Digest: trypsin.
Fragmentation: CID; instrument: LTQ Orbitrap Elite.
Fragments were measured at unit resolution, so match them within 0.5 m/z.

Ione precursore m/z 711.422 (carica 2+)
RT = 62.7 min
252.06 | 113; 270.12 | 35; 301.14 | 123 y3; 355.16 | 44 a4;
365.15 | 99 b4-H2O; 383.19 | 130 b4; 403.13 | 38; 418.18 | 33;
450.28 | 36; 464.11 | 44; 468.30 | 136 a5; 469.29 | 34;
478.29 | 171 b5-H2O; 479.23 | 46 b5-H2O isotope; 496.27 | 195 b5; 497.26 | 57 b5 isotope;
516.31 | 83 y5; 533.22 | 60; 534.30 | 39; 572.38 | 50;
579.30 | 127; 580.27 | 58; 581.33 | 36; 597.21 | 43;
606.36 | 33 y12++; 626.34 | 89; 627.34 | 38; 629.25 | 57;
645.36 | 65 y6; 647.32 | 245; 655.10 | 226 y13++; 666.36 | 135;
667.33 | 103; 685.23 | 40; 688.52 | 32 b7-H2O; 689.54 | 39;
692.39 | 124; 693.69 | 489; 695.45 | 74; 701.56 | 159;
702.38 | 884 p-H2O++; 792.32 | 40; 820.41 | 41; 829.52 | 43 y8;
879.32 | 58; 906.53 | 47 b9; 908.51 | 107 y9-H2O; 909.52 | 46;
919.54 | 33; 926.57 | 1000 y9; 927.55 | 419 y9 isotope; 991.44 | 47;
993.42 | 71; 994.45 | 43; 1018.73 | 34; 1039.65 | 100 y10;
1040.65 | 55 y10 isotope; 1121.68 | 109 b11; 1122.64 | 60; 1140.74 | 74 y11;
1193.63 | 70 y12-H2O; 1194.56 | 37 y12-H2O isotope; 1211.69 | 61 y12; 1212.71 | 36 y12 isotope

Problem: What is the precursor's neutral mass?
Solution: By the relation M = (m/z − 1.00728) × 2, M is 1420.829 Da.

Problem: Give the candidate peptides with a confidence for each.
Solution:
* LPATLPIAESKPGK (confident, 99%)

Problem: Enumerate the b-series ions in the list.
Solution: b4, b5, b9 and b11.

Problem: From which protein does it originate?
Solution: Phenylalanine--tRNA ligase beta subunit (pheT, A0A7V9Z493), residues 482 to 495.